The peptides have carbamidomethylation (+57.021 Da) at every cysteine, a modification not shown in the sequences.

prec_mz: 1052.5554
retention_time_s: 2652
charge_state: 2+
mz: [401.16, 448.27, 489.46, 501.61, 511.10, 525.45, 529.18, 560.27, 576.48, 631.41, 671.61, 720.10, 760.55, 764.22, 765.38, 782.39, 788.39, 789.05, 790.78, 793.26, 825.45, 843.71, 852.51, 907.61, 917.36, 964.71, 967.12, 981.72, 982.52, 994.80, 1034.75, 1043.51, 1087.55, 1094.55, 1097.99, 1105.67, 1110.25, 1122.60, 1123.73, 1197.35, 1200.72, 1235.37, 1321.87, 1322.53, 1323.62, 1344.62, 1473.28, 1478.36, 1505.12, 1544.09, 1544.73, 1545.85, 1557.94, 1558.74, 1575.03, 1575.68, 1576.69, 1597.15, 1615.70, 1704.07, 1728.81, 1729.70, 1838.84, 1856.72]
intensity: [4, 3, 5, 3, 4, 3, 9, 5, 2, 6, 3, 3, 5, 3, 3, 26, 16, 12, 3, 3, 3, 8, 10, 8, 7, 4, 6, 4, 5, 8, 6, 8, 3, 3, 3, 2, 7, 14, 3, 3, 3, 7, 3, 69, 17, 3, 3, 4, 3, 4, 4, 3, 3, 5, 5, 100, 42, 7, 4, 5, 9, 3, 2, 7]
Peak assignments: y5 at 560.27 | y6 at 631.41 | y8 at 907.61 | y10 at 1122.60 | y12 at 1322.53 | y15 at 1575.68 | y15(2+) at 788.39 | b4 at 401.16 | b5 at 529.18 | b8 at 782.39 | b10 at 982.52 | b12 at 1197.35 | b13 at 1344.62 | b15 at 1544.73 | b16 at 1615.70 | b17 at 1728.81 | b18 at 1856.72 | y15-NH3 at 1558.74 | b5-H2O at 511.10 | b8-H2O at 764.22 | b18-H2O at 1838.84 | y16(2+) or b9-NH3 at 852.51 | parent-H2O(2+) at 1043.51 | y10 13C at 1123.73 | y12 13C at 1323.62 | b15 13C at 1545.85 | y15 13C at 1576.69 | b17 13C at 1729.70
First choice: TAVEQPGVSIQSFEAALQTK
Conf.: very strong
Other contenders: none
Chemical formula: C92H150N24O32; Calculated monoisotopic mass: 2103.0848 Da; Error: +5.4 ppm; Share of listed intensity explained: 72%; Bond coverage: 11 of 19; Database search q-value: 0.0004

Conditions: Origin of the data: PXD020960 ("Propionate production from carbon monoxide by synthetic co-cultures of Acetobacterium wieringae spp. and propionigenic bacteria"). Species in the dataset: Acetobacterium wieringae and Anaerotignum neopropionicum DSM 3847. The sample: strain: Acetobacterium wieringae strain JM + Anaerotignum neopropionicum DSM 3847; material: cell pellet; treatment: carbon monoxide with 20 mM acetate; medium: basal medium with 1 mM formate, 0.1 g/L yeast extract, 20 mM acetate, CO/N2/CO2 (50:30:20) headspace; time: day 15; extract: SDS lysate, in-gel trypsin digest; fraction: gel slice 2. Proteins were proteolysed with trypsin. Note that the data were acquired on LTQ Orbitrap with CID fragmentation. Fragment tolerance: 0.5 m/z.